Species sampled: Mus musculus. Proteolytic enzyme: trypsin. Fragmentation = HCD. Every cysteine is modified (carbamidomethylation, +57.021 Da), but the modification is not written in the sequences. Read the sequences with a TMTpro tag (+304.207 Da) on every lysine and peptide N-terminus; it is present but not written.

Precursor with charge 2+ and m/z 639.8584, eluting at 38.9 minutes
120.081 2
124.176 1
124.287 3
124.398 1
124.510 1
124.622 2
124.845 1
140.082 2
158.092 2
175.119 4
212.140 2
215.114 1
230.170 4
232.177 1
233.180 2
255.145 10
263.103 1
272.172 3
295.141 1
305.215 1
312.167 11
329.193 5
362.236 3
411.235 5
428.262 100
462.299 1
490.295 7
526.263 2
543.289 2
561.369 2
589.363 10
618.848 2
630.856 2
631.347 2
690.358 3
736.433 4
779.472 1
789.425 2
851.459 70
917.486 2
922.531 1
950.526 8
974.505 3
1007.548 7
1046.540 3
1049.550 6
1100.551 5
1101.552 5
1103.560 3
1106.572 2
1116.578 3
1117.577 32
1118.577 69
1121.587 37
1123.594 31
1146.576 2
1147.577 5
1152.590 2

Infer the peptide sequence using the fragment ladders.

The precursor is at m/z 639.8584, its charge is 2+, and its neutral mass is 1277.702 Da.

The y series goes from the C-terminus, and its starting value is water plus a proton (19.018):
y1 175.119: +156.101 = R
y2 272.172: +97.053 = P
y3 329.193: +57.021 = G
y4 428.262: +99.069 = V
y5 543.289: +115.027 = D
y6 690.358: +147.069 = F
y7 789.425: +99.067 = V
y8 917.486: +128.061 = Q
What remains between the final y ion and the whole peptide (MH+)? 361.22 = G with the terminal +304.21

b fragments, read from the N-terminus, starting with one proton (1.007):
b1 362.236: +361.229 = G with the terminal +304.21
b2 490.295: +128.059 = Q
b3 589.363: +99.068 = V
b4 736.433: +147.070 = F
b5 851.459: +115.026 = D
b6 950.526: +99.067 = V
b7 1007.548: +57.022 = G
Delta (MH+ - H2O - last b): 253.15 = a mass that would fit P + R

Peptide: GQVFDVGPR | calculated mass: 1277.705 Da.

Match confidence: confident
Matched peaks: [(175.119, "y1 +R"), (272.172, "y2 +P"), (329.193, "y3 +G"), (428.262, "y4 +V"), (543.289, "y5 +D"), (690.358, "y6 +F"), (789.425, "y7 +V"), (917.486, "y8 +Q"), (362.236, "b1 +G"), (490.295, "b2 +Q"), (589.363, "b3 +V"), (736.433, "b4 +F"), (851.459, "b5 +D"), (950.526, "b6 +V"), (1007.548, "b7 +G"), (158.092, "y1-NH3"), (255.145, "y2-NH3"), (312.167, "y3-NH3"), (411.235, "y4-NH3"), (526.263, "y5-NH3"), (462.299, "a2"), (561.369, "a3"), (922.531, "a6"), (630.856, "prec-H2O²⁺"), (631.347, "prec-NH3²⁺"), (263.103, "int. FD"), (120.081, "immonium F"), (305.215, "whole tag")]